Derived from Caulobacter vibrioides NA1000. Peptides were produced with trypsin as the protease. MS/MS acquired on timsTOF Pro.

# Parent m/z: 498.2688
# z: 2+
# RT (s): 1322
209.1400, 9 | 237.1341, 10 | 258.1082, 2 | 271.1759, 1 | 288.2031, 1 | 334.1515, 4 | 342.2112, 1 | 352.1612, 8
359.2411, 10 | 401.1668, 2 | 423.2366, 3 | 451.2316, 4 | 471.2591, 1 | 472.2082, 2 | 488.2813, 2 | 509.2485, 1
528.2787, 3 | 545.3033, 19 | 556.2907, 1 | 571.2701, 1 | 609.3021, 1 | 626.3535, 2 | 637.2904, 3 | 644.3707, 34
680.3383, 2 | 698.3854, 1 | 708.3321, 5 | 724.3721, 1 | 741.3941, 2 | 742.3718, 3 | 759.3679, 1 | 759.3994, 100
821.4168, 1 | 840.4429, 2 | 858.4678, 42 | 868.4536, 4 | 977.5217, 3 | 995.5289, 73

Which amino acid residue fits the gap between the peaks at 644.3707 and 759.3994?
The two peaks differ by 115.0287; this matches aspartate (D), residue mass 115.0269.

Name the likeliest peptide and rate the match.
HVDVGEALR 0.99

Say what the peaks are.
288.2031: y2, 359.2411: y3, 488.2813: y4, 545.3033: y5, 644.3707: y6, 759.3994: y7, 858.4678: y8, 237.1341: b2, 352.1612: b3, 451.2316: b4, 637.2904: b6, 708.3321: b7, 821.4168: b8, 271.1759: y2-NH3, 342.2112: y3-NH3, 471.2591: y4-NH3, 528.2787: y5-NH3, 741.3941: y7-H2O, 742.3718: y7-NH3, 334.1515: b3-H2O, 209.1400: a2, 423.2366: a4, 609.3021: a6, 680.3383: a7, 995.5289: prec, 258.1082: internal GEA, 401.1668: internal DVGE

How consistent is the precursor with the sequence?
The calculated m/z is 498.2671, so the error is +3.5 ppm.

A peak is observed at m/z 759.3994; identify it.
The peak at m/z 759.3994 is assigned to y7, which represents the last 7 residues (DVGEALR), charge 1+.